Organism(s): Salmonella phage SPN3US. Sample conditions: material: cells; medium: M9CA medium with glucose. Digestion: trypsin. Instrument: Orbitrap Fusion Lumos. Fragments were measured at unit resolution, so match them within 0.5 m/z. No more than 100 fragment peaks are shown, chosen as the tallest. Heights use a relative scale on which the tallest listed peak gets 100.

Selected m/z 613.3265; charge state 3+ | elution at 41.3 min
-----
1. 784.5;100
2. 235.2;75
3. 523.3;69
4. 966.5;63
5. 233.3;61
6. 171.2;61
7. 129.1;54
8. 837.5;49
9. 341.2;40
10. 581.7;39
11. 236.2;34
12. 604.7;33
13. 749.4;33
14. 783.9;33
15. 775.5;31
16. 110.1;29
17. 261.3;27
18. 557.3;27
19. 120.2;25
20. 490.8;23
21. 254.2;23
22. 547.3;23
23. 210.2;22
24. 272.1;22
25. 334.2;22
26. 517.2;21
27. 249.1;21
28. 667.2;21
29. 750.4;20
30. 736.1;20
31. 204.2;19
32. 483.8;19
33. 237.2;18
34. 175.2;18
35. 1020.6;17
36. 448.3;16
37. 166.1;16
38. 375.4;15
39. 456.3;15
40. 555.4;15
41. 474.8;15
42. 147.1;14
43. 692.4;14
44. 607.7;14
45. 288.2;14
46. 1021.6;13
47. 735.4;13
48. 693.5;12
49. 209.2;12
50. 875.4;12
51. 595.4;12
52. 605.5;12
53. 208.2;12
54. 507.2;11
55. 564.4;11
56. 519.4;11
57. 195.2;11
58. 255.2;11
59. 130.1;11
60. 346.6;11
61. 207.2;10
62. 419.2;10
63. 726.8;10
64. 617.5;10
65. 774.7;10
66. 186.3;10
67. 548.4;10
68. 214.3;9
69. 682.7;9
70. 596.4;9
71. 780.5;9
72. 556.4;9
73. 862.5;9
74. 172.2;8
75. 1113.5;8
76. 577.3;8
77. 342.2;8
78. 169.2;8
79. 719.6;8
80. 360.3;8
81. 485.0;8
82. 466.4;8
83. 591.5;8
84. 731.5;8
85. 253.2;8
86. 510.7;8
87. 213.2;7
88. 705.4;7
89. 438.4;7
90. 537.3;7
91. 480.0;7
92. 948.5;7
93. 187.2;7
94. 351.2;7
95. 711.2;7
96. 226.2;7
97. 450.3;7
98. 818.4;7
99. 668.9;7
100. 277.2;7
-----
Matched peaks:
* 147.1 = y(1) +K
* 204.2 = y(2) +G
* 171.2 = y(3)^2 +H
* 456.3 = y(4) +D
* 555.4 = y(5) +V
* 692.4 = y(6) +H
* 749.4 = y(7) +G
* 375.4 = y(7)^2
* 862.5 = y(8) +I
* 1020.6 = y(10) +GT
* 510.7 = y(10)^2
* 617.5 = y(12)^2 +NV
* 667.2 = y(13)^2 +V
* 735.4 = y(14)^2 +H
* 490.8 = y(14)^3
* 783.9 = y(15)^2 +P
* 523.3 = y(15)^3
* 272.1 = b(2) +(ac)-TK
* 360.3 = b(6)^2
* 818.4 = b(7) +V
* 875.4 = b(8) +G
* 129.1 = y(1)-18
* 537.3 = y(5)-18
* 731.5 = y(7)-18
* 351.2 = b(3)-18
* 480.0 = b(9)-18^2
* 837.5 = b(16)-18^2
* 341.2 = y(3) or a(3)
* 607.7 = precursor-18^3
* 110.1 = immonium H
* 750.4 = y(7) iso1
* 1021.6 = y(10) iso1
Candidate peptides:
* (ac)-TKPHVNVGTIGHVDHGK 0.75
Observed mass: 1836.958 Da